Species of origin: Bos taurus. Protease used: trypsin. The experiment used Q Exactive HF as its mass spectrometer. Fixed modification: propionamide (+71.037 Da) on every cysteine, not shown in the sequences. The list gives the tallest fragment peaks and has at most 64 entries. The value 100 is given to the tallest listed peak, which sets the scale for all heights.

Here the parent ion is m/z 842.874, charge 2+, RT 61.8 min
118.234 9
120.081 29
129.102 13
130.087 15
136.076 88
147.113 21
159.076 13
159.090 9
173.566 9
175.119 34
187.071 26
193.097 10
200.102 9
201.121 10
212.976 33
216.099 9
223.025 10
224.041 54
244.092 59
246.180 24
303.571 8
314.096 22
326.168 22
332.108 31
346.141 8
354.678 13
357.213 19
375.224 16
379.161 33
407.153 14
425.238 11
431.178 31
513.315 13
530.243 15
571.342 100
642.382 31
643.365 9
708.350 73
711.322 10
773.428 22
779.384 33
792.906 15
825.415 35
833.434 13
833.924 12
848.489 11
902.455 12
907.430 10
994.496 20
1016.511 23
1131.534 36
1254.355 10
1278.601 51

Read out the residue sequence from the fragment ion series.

The precursor ion (m/z 842.874, charge 2+) has a neutral mass of 1683.733 Da.

y series, reading in from the C-terminus, initial value water plus a proton (19.018):
y1 147.113: +128.095 = K
y2 246.180: +99.067 = V
y3 375.224: +129.044 = E
y5 571.342: +196.118 = a gap (could be P + V, in either order)
y6 642.382: +71.040 = A
y7 773.428: +131.046 = M
y8 902.455: +129.027 = E
y9 1016.511: +114.056 = N
y10 1131.534: +115.023 = D
y11 1278.601: +147.067 = F
Gap from the last y ion to MH+: 406.14 = unidentified residues

From the N-terminus, the b series, with one proton (1.007) as its origin:
b? 187.071: +186.064 = a gap (could be W, or A + D, or E + G, in either order)
b? 244.092: +57.021 = G
b? 407.153: +163.061 = Y

What the steps support is [gap 186.064]GYFDNEMA[gap 196.118]EVK; they leave the rest open.

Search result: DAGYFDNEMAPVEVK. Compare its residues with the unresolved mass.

186.064 = DA (calculated 186.064)
196.118 = PV (calculated 196.121)
Peptide mass: 1683.745 Da (calculated).

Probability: 0.99
What each peak is:
y1 147.113
y2 246.180
y3 375.224
y5 571.342
y6 642.382
y7 773.428
y8 902.455
y9 1016.511
y10 1131.534
y11 1278.601
b2 187.071
b3 244.092
b4 407.153
y1-H2O 129.102
y1-NH3 130.087
y3-H2O 357.213
a2 159.076
a3 216.099
a4 379.161
internal-PVE 326.168
internal-PVEV 425.238
immonium F 120.081
immonium Y 136.076